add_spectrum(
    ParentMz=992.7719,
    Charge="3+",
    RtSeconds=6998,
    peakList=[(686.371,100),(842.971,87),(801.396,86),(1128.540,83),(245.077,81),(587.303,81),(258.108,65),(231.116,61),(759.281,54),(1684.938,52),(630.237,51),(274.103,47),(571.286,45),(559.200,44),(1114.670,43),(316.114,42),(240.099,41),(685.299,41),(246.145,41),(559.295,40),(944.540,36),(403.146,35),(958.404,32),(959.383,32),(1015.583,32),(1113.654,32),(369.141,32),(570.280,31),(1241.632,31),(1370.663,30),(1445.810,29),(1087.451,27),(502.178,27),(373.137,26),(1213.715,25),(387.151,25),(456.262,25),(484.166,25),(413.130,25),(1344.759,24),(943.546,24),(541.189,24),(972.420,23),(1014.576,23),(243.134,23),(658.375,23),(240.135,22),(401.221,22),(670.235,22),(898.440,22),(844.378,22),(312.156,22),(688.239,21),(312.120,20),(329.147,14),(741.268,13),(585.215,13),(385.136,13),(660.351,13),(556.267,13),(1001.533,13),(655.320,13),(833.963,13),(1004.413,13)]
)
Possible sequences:
  VMLGWVDPTELESADEAEAEGDEQEAGV (good)
Molecular formula: C125H190N30O52S
Monoisotopic mass: 2975.2866 Da
Error: +2.4 ppm
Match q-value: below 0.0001
Protein: Transcription termination/antitermination protein NusA (nusA, A1B585)
Location: 532-559
Organism: Paracoccus denitrificans
Residues whose order the peaks leave open: V1-M2, L3-G4, T9-E10, S13-E18, A19-E25, A26-V28
Interpreted peaks: 686.37 [b6], 801.40 [b7], 1128.54 [b10], 587.30 [b5], 258.11 [int(AEG)], 231.12 [b2], 274.10 [int(SAD)], 316.11 [int(ADE)], 240.10 [int(AEG-H2O)], 246.15 [y3], 403.15 [int(ESAD)], 369.14 [int(EQE-H2O)], 570.28 [int(PTELE)], 1241.63 [b11], 1370.66 [b12], 502.18 [int(DEQE)], 373.14 [int(DEQ)], 387.15 [int(EQE)], 456.26 [int(LGWV)], 658.38 [a6], 401.22 [b4], 898.44 [b8], 312.16 [int(VDP)], 329.15 [int(QEA)], 1004.41 [y10]

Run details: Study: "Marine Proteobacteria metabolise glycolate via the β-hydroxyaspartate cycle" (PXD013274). Species sampled: Paracoccus denitrificans PD1222. Sample details: strain: PD1222; material: cells; time: mid-exponential phase; extract: SDS lysate, tryptic peptides (SP3). The protease here was trypsin. The instrument was Q Exactive.